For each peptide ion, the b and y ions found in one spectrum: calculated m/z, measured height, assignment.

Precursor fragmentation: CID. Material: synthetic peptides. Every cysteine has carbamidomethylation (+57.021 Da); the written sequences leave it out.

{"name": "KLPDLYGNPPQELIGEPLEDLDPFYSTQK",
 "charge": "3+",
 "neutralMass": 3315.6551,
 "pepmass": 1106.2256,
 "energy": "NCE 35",
 "m_z": [376.219,454.266,463.251,567.350,612.325,626.314,676.846,730.413,733.388,773.383,776.880,787.435,789.930,818.441,841.401,869.912,870.436,882.962,901.478,926.454,931.488,982.996,985.463,988.030,998.531,1047.517,1052.552,1098.547,1111.547,1160.073,1166.607,1208.600,1213.573,1224.121,1265.621,1294.132,1342.616,1346.181,1352.684,1375.663,1427.713,1432.205,1455.700,1465.769,1471.229,1521.753,1538.245,1552.753,1578.853,1585.782,1635.874,1681.796,1738.817,1764.917,1851.901],
 "I": [2,1,10,3,2,6,2,6,13,5,71,4,21,9,4,14,100,59,54,8,3,5,46,9,3,2,20,2,2,4,26,92,29,63,4,11,19,7,6,5,23,3,5,9,7,3,11,88,24,3,6,6,31,35,3],
 "ann": ["y3+","b4+","y4+","b5+","b11++","y5+","b12++","b6+","b13++","y6+","y13++","b7+","b14++","b15++","y14++","y15++","y7+","b16++","b8+","y16++","b17++","y17++","y8+","b18++","b9+","y18++","b19++","y9+","y19++","y20++","b21++","y21++","y10+","b22++","y22++","y23++","y11+","b24++","b12+","y24++","b25++","y25++","y12+","b13+","b26++","b27++","y27++","y13+","b14+","b28++","b15+","y14+","y15+","b16+","y16+"]}

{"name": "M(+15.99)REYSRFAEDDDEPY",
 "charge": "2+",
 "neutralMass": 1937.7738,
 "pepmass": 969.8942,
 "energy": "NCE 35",
 "m_z": [593.769,651.283,708.796,766.310,830.831],
 "I": [10,40,47,100,43],
 "ann": ["b9++","b10++","b11++","b12++","b13++"]}

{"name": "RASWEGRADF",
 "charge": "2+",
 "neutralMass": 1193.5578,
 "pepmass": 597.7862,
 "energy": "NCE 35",
 "m_z": [281.113,422.215,457.733,484.217,501.257,515.247,565.273,630.299,687.321,694.315,880.395,1029.486],
 "I": [1,7,3,1,3,100,16,16,1,3,3,1],
 "ann": ["y2+","b7++","b8++","y8++","b4+","b9++","y5+","b5+","b6+","y6+","y7+","b9+"]}

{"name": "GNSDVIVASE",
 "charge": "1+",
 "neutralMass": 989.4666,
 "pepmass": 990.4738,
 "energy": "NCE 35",
 "m_z": [518.282,586.283,685.352,756.389,819.409,843.421,933.452],
 "I": [15,36,47,100,11,84,5],
 "ann": ["y5+","b6+","b7+","b8+","y8+","b9+","y9+"]}

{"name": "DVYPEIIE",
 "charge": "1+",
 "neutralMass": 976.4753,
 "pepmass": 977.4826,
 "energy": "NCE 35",
 "m_z": [475.219,503.271,600.324,604.261,717.345,763.387,830.429,862.456],
 "I": [1,2,97,10,69,26,100,2],
 "ann": ["b4+","y4+","y5+","b5+","b6+","y6+","b7+","y7+"]}

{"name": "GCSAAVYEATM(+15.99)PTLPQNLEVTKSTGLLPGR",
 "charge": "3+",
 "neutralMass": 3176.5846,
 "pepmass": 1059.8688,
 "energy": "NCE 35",
 "m_z": [329.193,546.234,612.383,709.297,713.430,800.462,838.340,855.481,909.377,912.023,928.557,962.547,1011.073,1029.605,1084.591,1128.674,1135.115,1157.460,1170.633,1189.572,1235.155,1254.513,1257.716,1283.612,1316.686,1355.561,1366.220,1368.665,1370.800,1401.739,1425.207,1437.257,1468.645,1480.774,1693.756,1709.954],
 "I": [2,3,2,2,1,4,2,33,4,5,2,3,100,6,13,2,18,12,20,2,15,2,2,2,41,1,13,2,3,5,3,1,6,2,1,2],
 "ann": ["y3+","b6+","y6+","b7+","y7+","y8+","b8+","y16++","b9+","y17++","y9+","y18++","y19++","y10+","y20++","y11+","y21++","b11+","y22++","b22++","y23++","b12+","y12+","b24++","y24++","b13+","y25++","b26++","y13+","y26++","b27++","y27++","b14+","y28++","b16+","y16+"]}

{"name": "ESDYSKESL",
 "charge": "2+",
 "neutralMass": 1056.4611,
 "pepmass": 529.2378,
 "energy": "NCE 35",
 "m_z": [217.082,219.134,332.109,348.177,363.687,420.175,421.201,463.691,464.717,476.271,495.172,563.304,582.204,710.299,726.367,839.342,841.394,926.374,928.426],
 "I": [3,23,3,7,3,1,6,14,7,42,4,100,2,2,15,5,12,9,2],
 "ann": ["b2+","y2+","b3+","y3+","y6++","b7++","y7++","b8++","y8++","y4+","b4+","y5+","b5+","b6+","y6+","b7+","y7+","b8+","y8+"]}

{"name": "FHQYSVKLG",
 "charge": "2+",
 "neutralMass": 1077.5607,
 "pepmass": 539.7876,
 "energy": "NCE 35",
 "m_z": [189.123,285.135,317.218,413.193,416.287,445.730,466.253,502.272,503.319,576.257,663.289,666.382,762.357,794.441,890.452],
 "I": [6,52,9,16,4,4,23,100,8,5,3,21,28,48,22],
 "ann": ["y2+","b2+","y3+","b3+","y4+","b7++","y8++","b8++","y5+","b4+","b5+","y6+","b6+","y7+","b7+"]}

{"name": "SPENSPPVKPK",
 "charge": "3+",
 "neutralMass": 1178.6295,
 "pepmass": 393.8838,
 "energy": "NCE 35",
 "m_z": [185.092,244.166,284.694,314.135,333.221,372.261,376.737,428.178,433.758,471.329,498.280,515.210,517.269,546.806,568.382,612.262,665.434,808.384],
 "I": [26,12,10,7,64,12,19,7,33,21,100,48,2,36,74,10,12,2],
 "ann": ["b2+","y2+","y5++","b3+","y6++","y3+","y7++","b4+","y8++","y4+","y9++","b5+","b10++","y10++","y5+","b6+","y6+","b8+"]}

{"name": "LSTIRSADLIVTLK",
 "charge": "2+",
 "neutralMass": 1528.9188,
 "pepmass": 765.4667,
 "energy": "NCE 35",
 "m_z": [260.197,302.171,361.245,365.216,415.255,436.776,460.313,479.272,480.292,535.814,558.343,571.356,573.397,585.348,614.885,635.872,658.388,665.409,686.481,692.414,708.925,729.425,801.508,844.452,872.545,957.536,959.577,1070.620,1115.678,1169.689,1270.737,1383.821],
 "I": [9,3,30,1,3,3,18,9,3,9,3,16,8,8,8,25,21,12,74,13,17,14,5,100,4,51,13,66,3,65,32,29],
 "ann": ["y2+","b3+","y3+","b7++","b4+","y8++","y4+","b9++","y9++","b10++","y10++","b5+","y5+","b11++","y11++","b12++","b6+","y12++","y6+","b13++","y13++","b7+","y7+","b8+","y8+","b9+","y9+","b10+","y10+","b11+","b12+","b13+"]}

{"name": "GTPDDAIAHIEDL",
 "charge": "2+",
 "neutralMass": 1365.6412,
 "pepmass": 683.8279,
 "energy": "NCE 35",
 "m_z": [247.129,376.171,489.255,560.767,604.793,618.281,626.314,655.317,670.304,697.352,810.436,878.400,881.473,991.484,996.500,1120.527,1208.579],
 "I": [2,1,3,4,100,28,6,7,2,6,4,3,4,3,2,9,4],
 "ann": ["y2+","y3+","y4+","b11++","y11++","b12++","y5+","y12++","b7+","y6+","y7+","b9+","y8+","b10+","y9+","b11+","y11+"]}